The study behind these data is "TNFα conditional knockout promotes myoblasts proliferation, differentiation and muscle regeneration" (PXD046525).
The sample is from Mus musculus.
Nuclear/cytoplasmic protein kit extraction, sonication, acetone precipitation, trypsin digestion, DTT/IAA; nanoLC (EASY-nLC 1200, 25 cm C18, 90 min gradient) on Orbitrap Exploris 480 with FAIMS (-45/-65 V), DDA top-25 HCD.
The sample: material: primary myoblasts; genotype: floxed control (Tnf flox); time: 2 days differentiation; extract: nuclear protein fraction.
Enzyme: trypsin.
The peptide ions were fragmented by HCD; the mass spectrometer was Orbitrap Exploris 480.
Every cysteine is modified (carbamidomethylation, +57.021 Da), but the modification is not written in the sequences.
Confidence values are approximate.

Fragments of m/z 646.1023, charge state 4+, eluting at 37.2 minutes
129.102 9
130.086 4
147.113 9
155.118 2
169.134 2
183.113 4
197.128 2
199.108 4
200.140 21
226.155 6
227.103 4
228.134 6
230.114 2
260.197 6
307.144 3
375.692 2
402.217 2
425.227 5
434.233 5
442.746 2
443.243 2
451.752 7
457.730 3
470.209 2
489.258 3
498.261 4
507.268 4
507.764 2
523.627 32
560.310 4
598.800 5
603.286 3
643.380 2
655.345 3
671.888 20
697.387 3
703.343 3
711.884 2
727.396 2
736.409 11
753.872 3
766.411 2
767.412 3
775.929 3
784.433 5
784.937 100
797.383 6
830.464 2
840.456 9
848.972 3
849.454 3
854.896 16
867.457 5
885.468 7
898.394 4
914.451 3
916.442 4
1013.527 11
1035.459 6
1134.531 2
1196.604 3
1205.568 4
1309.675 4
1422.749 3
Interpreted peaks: y1 (147.113), y2 (260.197), y8 (830.464), y12 2+ (643.380), y13 2+ (671.888), y14 2+ (736.409), y15 2+ (784.937), y15 3+ (523.627), y16 2+ (848.972), b2 (197.128), b7 (697.387), b9 (885.468), b10 (1013.527), b10 2+ (507.268), y1-H2O (129.102), y1-NH3 (130.086), y15-H2O 2+ (775.929), y16-NH3 2+ (840.456), b8-H2O (766.411), b9-H2O (867.457), b9-H2O 2+ (434.233), b10-H2O 2+ (498.261), a2 (169.134), int PT (199.108), int PK (226.155), int PE (227.103), int TQ (230.114)
Call: VPKPTSSSTQPEGSVLRPESGSILK (probable, 90%)
Mods: none
Precursor error: +1.6 ppm
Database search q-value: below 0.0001
Organism: Mus musculus
Order not shown by the fragments: V1-P2, K3-S7, S8-T9, S14-R17, P18-I23
Apparently also in the isolation window: NLDSTTVAVHGEEIYCK, 3+, precursor 645.98. Ions: b2 (228.134), y2 (307.144), y3 (470.209), y7 (898.394), y8 (1035.459), y9 (1134.531), y10 (1205.568)